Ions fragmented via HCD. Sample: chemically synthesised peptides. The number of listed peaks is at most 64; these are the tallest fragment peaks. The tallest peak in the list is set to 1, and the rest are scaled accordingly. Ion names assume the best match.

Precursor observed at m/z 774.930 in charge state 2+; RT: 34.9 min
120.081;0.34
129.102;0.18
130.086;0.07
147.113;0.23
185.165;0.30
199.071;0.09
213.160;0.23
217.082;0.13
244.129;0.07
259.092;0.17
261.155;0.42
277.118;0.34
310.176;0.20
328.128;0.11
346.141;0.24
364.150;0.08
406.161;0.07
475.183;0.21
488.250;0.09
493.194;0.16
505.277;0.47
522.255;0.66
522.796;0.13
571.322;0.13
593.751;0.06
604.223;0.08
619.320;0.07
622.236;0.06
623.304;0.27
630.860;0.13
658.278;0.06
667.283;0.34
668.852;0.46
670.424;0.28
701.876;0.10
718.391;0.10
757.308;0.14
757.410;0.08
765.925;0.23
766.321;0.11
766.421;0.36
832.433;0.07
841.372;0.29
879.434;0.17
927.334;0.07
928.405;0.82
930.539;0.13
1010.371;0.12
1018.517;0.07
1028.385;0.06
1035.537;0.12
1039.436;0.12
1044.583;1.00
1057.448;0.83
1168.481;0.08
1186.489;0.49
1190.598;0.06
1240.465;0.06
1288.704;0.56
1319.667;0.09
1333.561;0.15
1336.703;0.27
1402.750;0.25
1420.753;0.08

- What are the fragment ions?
  147.11 y1+, 261.16 y2+, 505.28 y4+, 619.32 y5+, 879.43 y7+, 1035.54 y8+, 1336.70 y11+, 668.85 y11++, 718.39 y12++, 213.16 b2+, 670.42 b6+, 930.54 b8+, 1044.58 b9+, 522.80 b9++, 571.32 b10++, 1288.70 b11+, 1402.75 b12+, 701.88 b12++, 129.10 y1-H2O+, 130.09 y1-NH3+, 244.13 y2-NH3+, 488.25 y4-NH3+, 1018.52 y8-NH3+, 1319.67 y11-NH3+, 185.17 a2+, 765.93 prec-H2O++, 766.42 prec-NH3++, 120.08 immonium F

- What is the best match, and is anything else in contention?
  LVTTVRPYNPFNK
Estimated confidence: secure, 99%

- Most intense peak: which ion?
  The peak at m/z 1044.583 comes from b9+, that is, the first 9 residues (LVTTVRPYN), charge 1+.

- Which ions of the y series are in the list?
  y1, y2, y4, y5, y7, y8, y11 and y12.